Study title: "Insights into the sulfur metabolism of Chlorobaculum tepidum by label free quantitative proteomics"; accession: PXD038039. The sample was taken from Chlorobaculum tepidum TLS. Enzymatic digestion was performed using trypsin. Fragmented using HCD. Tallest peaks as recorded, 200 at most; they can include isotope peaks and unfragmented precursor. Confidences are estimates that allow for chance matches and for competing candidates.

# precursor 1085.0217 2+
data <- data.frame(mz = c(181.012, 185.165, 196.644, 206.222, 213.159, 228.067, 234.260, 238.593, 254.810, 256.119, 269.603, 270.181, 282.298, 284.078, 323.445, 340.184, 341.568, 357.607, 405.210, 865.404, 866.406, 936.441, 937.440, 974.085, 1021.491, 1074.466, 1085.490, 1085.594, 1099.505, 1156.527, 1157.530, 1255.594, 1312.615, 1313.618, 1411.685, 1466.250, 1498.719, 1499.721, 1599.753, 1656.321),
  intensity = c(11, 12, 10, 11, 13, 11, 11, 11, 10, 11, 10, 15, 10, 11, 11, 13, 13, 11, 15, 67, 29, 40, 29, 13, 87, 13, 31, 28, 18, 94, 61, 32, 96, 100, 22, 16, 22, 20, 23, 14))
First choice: VIGANDTSVGVGYAPFSETER
Reliability: 99%
Modifications: none
Formula: C94H145N25O34
Error: -4.5 ppm
Explained intensity: 66%
Cleavages seen: 12 of 20
Source protein: S-adenosylmethionine synthase, archaeal-type (CT0540, Q8KEZ2)
Species: Chlorobaculum tepidum
Neutral mass: 2168.029 Da
Peak assignments: 185.165 is a2, 213.159 is b2, 270.181 is b3, 405.210 is y3, 865.404 is y7, 866.406 is y7 iso1, 936.441 is y8, 937.440 is y8 iso1, 1099.505 is y9, 1156.527 is y10, 1157.530 is y10 iso1, 1255.594 is y11, 1312.615 is y12, 1313.618 is y12 iso1, 1411.685 is y13, 1498.719 is y14, 1499.721 is y14 iso1, 1599.753 is y15